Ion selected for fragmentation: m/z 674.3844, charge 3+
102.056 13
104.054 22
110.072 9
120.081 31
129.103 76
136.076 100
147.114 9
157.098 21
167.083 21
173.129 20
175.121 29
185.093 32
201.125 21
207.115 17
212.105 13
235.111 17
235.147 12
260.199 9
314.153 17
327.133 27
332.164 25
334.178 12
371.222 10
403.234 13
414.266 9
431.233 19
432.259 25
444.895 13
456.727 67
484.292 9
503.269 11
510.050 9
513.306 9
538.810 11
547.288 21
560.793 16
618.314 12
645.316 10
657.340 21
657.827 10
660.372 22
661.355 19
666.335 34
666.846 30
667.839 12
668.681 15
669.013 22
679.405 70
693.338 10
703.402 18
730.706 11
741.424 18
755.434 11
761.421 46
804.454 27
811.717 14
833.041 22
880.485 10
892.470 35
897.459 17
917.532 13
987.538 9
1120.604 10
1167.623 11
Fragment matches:
147.114 → y1 +K
260.199 → y2 +I
703.402 → y7
804.454 → y8 +T
917.532 → y9 +L
1167.623 → y11 +SY
484.292 → b4
741.424 → b6 +KE
371.222 → b6++
129.103 → y1-H2O
120.081 → b2-NH3++
102.056 → immonium E
136.076 → immonium Y
Proposed sequence: RVLDKEISYLTSAGVEIK (0.90)
Mods: none
Intensity explained: 25%
Protein: Dihydroprymidine dehydrogenase domain II, 4Fe-4S cluster (DEACI_4127, A0A8S0WRH5)
Residues: 300-317

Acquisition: The sample was obtained from Acididesulfobacillus acetoxydans. Conditions of this sample: strain: DSM 29876; material: cells; medium: anoxic basal medium with glycerol and yeast extract; time: mid-exponential phase; treatment: sulfate as electron acceptor (20 mM sulfate). Proteins were subjected to digestion with trypsin. How were the spectra acquired? On Orbitrap Exploris 480, using HCD.